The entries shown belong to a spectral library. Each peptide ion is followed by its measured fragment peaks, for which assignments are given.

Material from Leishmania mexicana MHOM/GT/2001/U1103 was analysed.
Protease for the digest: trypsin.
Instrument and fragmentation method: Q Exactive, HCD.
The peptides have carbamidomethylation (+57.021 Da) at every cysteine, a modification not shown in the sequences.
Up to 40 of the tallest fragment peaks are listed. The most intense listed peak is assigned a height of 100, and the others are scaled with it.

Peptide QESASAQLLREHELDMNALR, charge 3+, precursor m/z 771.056
183.150 : 14%
195.076 : 21%
212.103 : 44%
213.087 : 17%
226.118 : 15%
230.112 : 29% [a2+]
240.097 : 32% [b2-H2O+]
241.081 : 22% [b2-NH3+]
258.108 : 14% [b2+]
310.103 : 21%
326.171 : 17%
328.113 : 34% [b3-NH3+]
333.191 : 22%
381.141 : 15%
404.231 : 18%
468.169 : 14%
596.287 : 28%
604.322 : 100% [y5+]
614.313 : 15%
614.819 : 18%
662.839 : 51%
663.341 : 56%
719.344 : 23% [y6+]
729.395 : 28%
765.053 : 28% [p-H2O+++]
805.428 : 24% [y13++]
832.432 : 37% [y7+]
869.453 : 23% [y14++]
904.979 : 36% [y15++]
921.451 : 27%
948.490 : 47% [y16++]
961.479 : 29% [y8+]
984.004 : 27% [y17++]
992.486 : 13%
1003.526 : 18%
1006.522 : 26%
1027.529 : 62% [y18++]
1098.528 : 23% [y9+]
1227.601 : 33% [y10+]
1450.735 : 20%
Assignment confidence: 0.99

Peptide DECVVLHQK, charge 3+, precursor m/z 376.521
181.061 : 52%
185.165 : 15%
187.090 : 11%
199.071 : 19%
215.085 : 27%
217.082 : 71% [a2+]
228.181 : 15%
232.111 : 100%
239.150 : 14%
240.134 : 11%
245.077 : 13% [b2+]
249.098 : 15%
251.151 : 40%
256.177 : 23%
257.161 : 33% [y2-H2O+]
258.144 : 45% [y2-NH3+]
260.106 : 23%
263.162 : 13% [y4++]
266.124 : 41%
272.070 : 13%
275.171 : 32% [y2+]
285.134 : 12%
306.159 : 26%
312.694 : 12% [y5++]
314.098 : 13%
322.188 : 14%
341.266 : 13%
349.199 : 25%
350.219 : 45% [int VLH]
359.178 : 14%
369.261 : 30%
379.209 : 20% [int LHQ]
412.230 : 77% [y3+]
450.283 : 12%
470.310 : 11%
498.301 : 20%
525.314 : 48% [y4+]
539.260 : 18%
624.383 : 53% [y5+]
652.348 : 16%
Assignment confidence: 0.99

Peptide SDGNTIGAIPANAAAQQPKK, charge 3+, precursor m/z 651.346
187.144 : 7%
197.129 : 9%
203.067 : 28% [b2+]
226.155 : 38% [int PK]
242.149 : 38% [y4-NH3++]
255.108 : 20%
260.088 : 14% [b3+]
283.140 : 54% [int PAN]
311.098 : 6%
328.160 : 8% [int AQQ]
329.110 : 16%
343.198 : 9% [int TIGA]
354.176 : 21% [int QQP]
372.261 : 68% [y3+]
408.191 : 7%
425.215 : 8% [int AQQP]
439.154 : 7%
457.166 : 22% [b5-H2O+]
458.152 : 7% [b5-NH3+]
475.179 : 15% [b5+]
479.224 : 10%
482.312 : 6% [y4-H2O+]
483.299 : 17%
496.251 : 16% [int PANAAA]
525.226 : 8%
543.245 : 9%
553.799 : 8% [y11-NH3++]
562.314 : 24% [y11++]
562.815 : 26% [y11++ M+1]
628.375 : 16% [y5+]
698.313 : 7% [b8-H2O+]
699.307 : 8%
699.416 : 40% [y6+]
752.364 : 19%
770.453 : 54% [y7+]
841.489 : 28% [y8+]
955.533 : 30% [y9+]
1026.566 : 26% [y10+]
1106.604 : 8% [y11-NH3+]
1123.623 : 100% [y11+]
Assignment confidence: 0.99

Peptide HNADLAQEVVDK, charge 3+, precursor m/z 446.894
183.113 : 6%
186.087 : 9% [int NA]
201.123 : 13% [int DL-CO]
207.087 : 8%
217.137 : 10%
226.118 : 8%
229.118 : 8% [int DL]
235.083 : 7% [b2-NH3+]
240.098 : 8% [int QE-H2O]
241.081 : 7%
244.129 : 7% [y2-H2O+]
252.109 : 39% [b2+]
258.108 : 10% [int QE]
262.139 : 54% [y2+]
301.114 : 8% [int NAD]
305.135 : 10% [b3-H2O+]
323.146 : 13% [b3+]
333.177 : 7%
339.166 : 8% [int QEV-H2O]
340.147 : 8%
357.177 : 9% [int QEV]
360.028 : 8%
361.026 : 5%
361.207 : 34% [y3+]
420.163 : 5% [b4-H2O+]
421.146 : 8% [b4-NH3+]
438.173 : 100% [b4+]
460.274 : 22% [y4+]
523.262 : 24% [a5+]
534.229 : 5% [b5-NH3+]
551.257 : 62% [b5+]
571.308 : 8% [y5-H2O+]
589.317 : 19% [y5+]
594.300 : 6% [a6+]
622.294 : 14% [b6+]
648.320 : 8%
690.355 : 15%
691.368 : 7%
700.351 : 18% [y6-NH3+]
717.377 : 7% [y6+]
Assignment confidence: 0.99

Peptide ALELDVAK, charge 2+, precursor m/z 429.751
183.113 : 11%
185.129 : 44% [b2+]
187.108 : 26%
196.144 : 18%
197.128 : 56%
198.571 : 11%
199.181 : 9%
200.139 : 23% [y2-H2O+]
201.123 : 17% [y2-NH3+]
214.155 : 11%
215.102 : 13%
215.139 : 47%
218.150 : 100% [y2+]
224.139 : 13%
225.123 : 45%
229.117 : 16%
240.134 : 10%
243.109 : 9%
243.134 : 28%
246.180 : 12%
260.197 : 11%
261.172 : 12%
272.172 : 12%
300.192 : 11% [y3-NH3+]
317.218 : 57% [y3+]
318.216 : 14%
328.187 : 23% [int LDV]
340.150 : 85% [int ELD-H2O]
358.160 : 69% [int ELD]
359.028 : 26%
411.227 : 22%
419.201 : 9%
432.245 : 47% [y4+]
439.219 : 12%
457.228 : 14% [int ELDV]
545.330 : 62% [y5+]
608.328 : 18%
656.360 : 29% [y6-H2O+]
663.273 : 9%
674.373 : 87% [y6+]
Assignment confidence: 0.99